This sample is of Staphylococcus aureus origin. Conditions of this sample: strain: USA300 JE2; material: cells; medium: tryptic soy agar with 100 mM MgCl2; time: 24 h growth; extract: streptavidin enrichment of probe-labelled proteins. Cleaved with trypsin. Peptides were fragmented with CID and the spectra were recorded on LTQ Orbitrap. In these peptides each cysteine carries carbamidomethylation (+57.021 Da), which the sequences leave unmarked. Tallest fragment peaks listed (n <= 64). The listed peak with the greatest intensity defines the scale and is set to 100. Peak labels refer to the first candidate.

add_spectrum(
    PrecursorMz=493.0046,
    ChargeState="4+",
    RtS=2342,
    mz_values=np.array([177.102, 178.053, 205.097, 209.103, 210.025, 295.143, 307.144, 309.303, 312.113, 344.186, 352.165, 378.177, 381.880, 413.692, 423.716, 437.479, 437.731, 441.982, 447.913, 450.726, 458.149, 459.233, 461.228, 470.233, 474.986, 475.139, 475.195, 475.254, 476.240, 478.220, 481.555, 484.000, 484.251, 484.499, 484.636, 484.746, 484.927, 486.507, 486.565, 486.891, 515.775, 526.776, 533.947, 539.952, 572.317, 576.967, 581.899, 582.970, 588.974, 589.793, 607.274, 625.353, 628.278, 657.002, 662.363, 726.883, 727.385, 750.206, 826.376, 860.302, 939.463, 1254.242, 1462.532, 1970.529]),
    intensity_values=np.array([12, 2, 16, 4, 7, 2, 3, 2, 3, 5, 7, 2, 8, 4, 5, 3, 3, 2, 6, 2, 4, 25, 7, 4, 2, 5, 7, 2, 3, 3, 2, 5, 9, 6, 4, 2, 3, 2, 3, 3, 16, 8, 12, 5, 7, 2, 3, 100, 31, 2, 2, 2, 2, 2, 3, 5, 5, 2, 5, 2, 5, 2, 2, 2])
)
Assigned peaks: 588.974 = y(15)+++, 459.233 = y(8)++, 515.775 = y(9)++, 205.097 = b(2), 177.102 = a(2), 381.880 = y(10)+++, 572.317 = y(10)++, 352.165 = b(3), 447.913 = y(12)+++, 939.463 = b(8), 344.186 = y(9)+++, 727.385 = y(13)-H2O++ isotope, 826.376 = b(7), 539.952 = y(14)+++, 726.883 = y(13)-H2O++, 423.716 = y(7)++, 662.363 = y(12)-H2O++, 628.278 = b(5), 295.143 = int. FF, 657.002 = precursor+++, 441.982 = y(15)++++
Possible sequences:
- GFFFEPTLIAVPDNHHK (prob. 0.90)
Mods: none
Precursor error: -0.0 ppm
Share of listed intensity explained: 41%
From protein: Putative aldehyde dehydrogenase AldA (aldA, Q99X54)
Location: 370-386
Organism: Staphylococcus aureus
Order not fixed by the main ion series: G1-F2, F4-E5, P6-T7, V11-K17